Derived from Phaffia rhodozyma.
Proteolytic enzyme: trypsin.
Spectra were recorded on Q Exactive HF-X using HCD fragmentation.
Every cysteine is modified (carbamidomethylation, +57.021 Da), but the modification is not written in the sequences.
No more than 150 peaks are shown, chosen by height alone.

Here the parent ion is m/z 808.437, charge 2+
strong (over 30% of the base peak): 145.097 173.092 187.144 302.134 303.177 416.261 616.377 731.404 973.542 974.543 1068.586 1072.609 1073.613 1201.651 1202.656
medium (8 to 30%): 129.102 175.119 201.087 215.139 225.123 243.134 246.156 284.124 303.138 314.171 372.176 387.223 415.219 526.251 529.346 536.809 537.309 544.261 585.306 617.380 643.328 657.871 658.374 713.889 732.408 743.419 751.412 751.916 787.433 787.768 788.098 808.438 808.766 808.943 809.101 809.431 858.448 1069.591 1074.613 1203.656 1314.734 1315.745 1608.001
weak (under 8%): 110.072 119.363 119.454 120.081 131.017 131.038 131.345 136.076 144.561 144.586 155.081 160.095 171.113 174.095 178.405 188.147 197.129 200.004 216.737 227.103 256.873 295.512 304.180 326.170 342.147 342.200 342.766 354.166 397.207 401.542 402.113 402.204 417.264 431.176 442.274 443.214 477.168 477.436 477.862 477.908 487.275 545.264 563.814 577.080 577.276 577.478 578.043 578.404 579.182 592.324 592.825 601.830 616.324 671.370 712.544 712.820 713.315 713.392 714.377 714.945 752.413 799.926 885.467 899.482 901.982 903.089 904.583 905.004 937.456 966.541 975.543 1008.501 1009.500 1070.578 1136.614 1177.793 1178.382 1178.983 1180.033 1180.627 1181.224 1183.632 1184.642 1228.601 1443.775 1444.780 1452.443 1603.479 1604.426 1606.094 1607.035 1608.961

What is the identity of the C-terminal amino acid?
R = arginine.

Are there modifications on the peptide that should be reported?
Yes; a diglycine remnant of ubiquitin on K7.

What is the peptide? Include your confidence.
TAELEVK[+114.0429]DSLLGAR
Confidence: high, 99%
Lower-ranked matches: none

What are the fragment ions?
302.134 b3; 973.542 y8; 173.092 b2; 731.404 y7; 1072.609 y9; 1201.651 y10; 303.177 y3; 974.543 y8 iso1; 1202.656 y10 iso1; 616.377 y6; 1073.613 y9 iso1; 145.097 a2; 416.261 y4; 732.408 y7 iso1; 215.139 int. EL-28; 175.119 y1; 243.134 int. EL; 544.261 b5; 1314.734 y11; 1315.745 y11 iso1; 415.219 b4; 808.438 prec^2+; 808.943 prec^2+ iso1; 617.380 y6 iso1; 1203.656 y10 iso2; 536.809 y9^2+; 658.374 y11^2+ iso1; 303.138 b3 iso1; 526.251 b5-18; 201.087 int. AE; 284.124 b3-18; 387.223 a4; 372.176 int. ELE; 225.123 int. EL-18; 1074.613 y9 iso2; 657.871 y11^2+; 643.328 b6; 529.346 y5; 537.309 y9^2+ iso1; 246.156 y2; 314.171 int. AEL; 354.166 int. ELE-18; 713.392 y7-18; 1183.632 y10-18; 397.207 b4-18; 304.180 y3 iso1; 592.825 y10-18^2+ iso1; 592.324 y10-18^2+; 174.095 b2 iso1; 545.264 b5 iso1; 1443.775 y12; 975.543 y8 iso2; 1184.642 y10-18 iso1; 487.275 y8^2+; 342.200 int. LEV; 417.264 y4 iso1; 155.081 b2-18; 885.467 b7; 799.926 prec-17^2+; 1444.780 y12 iso1; 714.377 y7-17; 171.113 int. LG; 443.214 int. AELE

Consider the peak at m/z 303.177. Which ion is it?
The ion observed at m/z 303.177 is y3. It represents the last 3 residues (GAR), charge 1+.

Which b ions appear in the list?
b2, b3, b4, b5, b6 and b7.

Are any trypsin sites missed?
Zero missed sites.

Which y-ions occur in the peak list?
y1, y2, y3, y4, y5, y6, y7, y8, y9, y10, y11 and y12.